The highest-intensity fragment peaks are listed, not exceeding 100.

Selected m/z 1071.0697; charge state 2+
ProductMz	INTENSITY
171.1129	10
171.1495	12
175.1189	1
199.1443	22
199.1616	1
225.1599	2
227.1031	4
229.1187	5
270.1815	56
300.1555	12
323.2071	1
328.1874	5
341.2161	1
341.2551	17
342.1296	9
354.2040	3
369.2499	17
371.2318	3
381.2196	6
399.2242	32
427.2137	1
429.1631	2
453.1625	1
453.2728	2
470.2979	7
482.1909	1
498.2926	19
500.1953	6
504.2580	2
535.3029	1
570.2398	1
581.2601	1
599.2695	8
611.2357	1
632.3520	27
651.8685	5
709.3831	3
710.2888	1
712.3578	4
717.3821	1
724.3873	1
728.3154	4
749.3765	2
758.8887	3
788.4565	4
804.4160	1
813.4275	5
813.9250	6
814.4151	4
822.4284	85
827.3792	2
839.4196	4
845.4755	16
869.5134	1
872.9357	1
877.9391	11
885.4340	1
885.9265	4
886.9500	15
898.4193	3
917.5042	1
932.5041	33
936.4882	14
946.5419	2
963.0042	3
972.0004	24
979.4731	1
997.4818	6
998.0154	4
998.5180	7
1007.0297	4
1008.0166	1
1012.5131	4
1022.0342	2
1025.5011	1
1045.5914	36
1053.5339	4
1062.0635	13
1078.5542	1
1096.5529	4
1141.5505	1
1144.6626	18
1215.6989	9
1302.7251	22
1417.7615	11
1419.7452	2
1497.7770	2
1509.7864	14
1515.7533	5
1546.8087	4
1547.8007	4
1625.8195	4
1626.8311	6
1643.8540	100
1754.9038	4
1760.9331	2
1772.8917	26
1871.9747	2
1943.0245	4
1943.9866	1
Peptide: VVAVEPEDSAVLSGRPPGPHK
Confidence: 0.99
Elemental formula: C94H153N27O30
Mass error: -1.3 ppm
Share of listed intensity explained: 90%
Bonds covered: 17 of 20
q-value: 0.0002
Measured neutral mass: 2140.125 Da
Residues the ladder does not order: P17-G18, P19-H20
Interpreted peaks:
mz,ion
1643.8540,y16
822.4284,y16^2
270.1815,b3
1045.5914,y10
932.5041,y9
399.2242,internal-VAVE
632.3520,y6
1772.8917,y17
972.0004,y19^2
199.1443,b2
1302.7251,y13
498.2926,b5
1144.6626,y11
341.2551,a4
369.2499,b4
845.4755,y8
886.9500,y17^2
936.4882,y18^2
1509.7864,b15
1062.0635,p-H2O^2
171.1495,a2
300.1555,internal-AVE
1417.7615,y14
877.9391,y17-H2O^2
171.1129,internal-VA
1215.6989,y12
342.1296,internal-PED
599.2695,internal-PEDSAV
470.2979,a5
998.5180,b20^2 isotope
813.9250,y16-NH3^2
381.2196,y3
1626.8311,y16-NH3
997.4818,b10
500.1953,internal-PEDSA
651.8685,y13^2
229.1187,internal-VE
813.4275,y16-H2O^2
1547.8007,y15 isotope
1096.5529,b11
1754.9038,y17-H2O
839.4196,b8
998.0154,b20^2
1943.0245,y19
1546.8087,y15
1625.8195,y16-H2O
227.1031,internal-EP
788.4565,y7
371.2318,internal-SAVL
709.3831,y14^2
963.0042,y19-H2O^2
429.1631,internal-PEDS
1760.9331,b18
1871.9747,y18
979.4731,b10-H2O
535.3029,y5
1078.5542,b11-H2O
724.3873,b7

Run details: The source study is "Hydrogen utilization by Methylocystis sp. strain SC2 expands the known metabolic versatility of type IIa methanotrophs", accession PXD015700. Sample origin: Methylocystis hydrogenophila. Sample details: strain: SC2; material: cells. Protease: trypsin. What were the spectra measured on? Q Exactive.